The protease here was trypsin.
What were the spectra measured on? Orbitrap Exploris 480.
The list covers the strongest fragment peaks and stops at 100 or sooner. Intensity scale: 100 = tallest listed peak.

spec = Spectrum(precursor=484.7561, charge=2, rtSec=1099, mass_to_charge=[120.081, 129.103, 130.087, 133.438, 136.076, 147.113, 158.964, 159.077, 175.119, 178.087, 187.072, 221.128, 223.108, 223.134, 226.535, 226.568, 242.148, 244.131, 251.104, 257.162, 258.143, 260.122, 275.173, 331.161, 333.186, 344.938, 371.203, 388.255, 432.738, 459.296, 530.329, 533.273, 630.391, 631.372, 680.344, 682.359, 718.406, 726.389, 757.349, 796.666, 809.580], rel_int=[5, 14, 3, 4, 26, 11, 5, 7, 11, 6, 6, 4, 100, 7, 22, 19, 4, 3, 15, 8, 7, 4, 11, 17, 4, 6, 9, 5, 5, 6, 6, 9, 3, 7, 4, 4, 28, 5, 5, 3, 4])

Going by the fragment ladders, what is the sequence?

Charge 2+ and m/z 484.7561 put the neutral mass of the precursor at 967.498 Da.

y ladder from the C-terminus, baseline water + proton = 19.018:
y1 147.113: +128.095 = K
y2 275.173: +128.060 = Q
y3 388.255: +113.082 = L/I
y4 459.296: +71.041 = A
y5 530.329: +71.033 = A
y6 631.372: +101.043 = T
y7 718.406: +87.034 = S
From the last y ion to the whole peptide (MH+): 250.10 = a gap, perhaps S + Y

From these steps alone: [gap 250.10]STAALQK. L is written for L/I.

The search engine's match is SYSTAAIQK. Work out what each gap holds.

Gap 250.10 -> SY (250.095)
The peptide's calculated mass is 967.497 Da.

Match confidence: 0.99
Fragment annotation:
y1-H2O+	129.10
y1-NH3+	130.09
Imm-Y	136.08
y1+	147.11
a2+	223.11
internal IQ	242.15
internal TAA	244.13
b2+	251.10
y2-H2O+	257.16
y2-NH3+	258.14
internal STA	260.12
y2+	275.17
internal STAA	331.16
y3+	388.26
y4+	459.30
y5+	530.33
y6+	631.37
y7+	718.41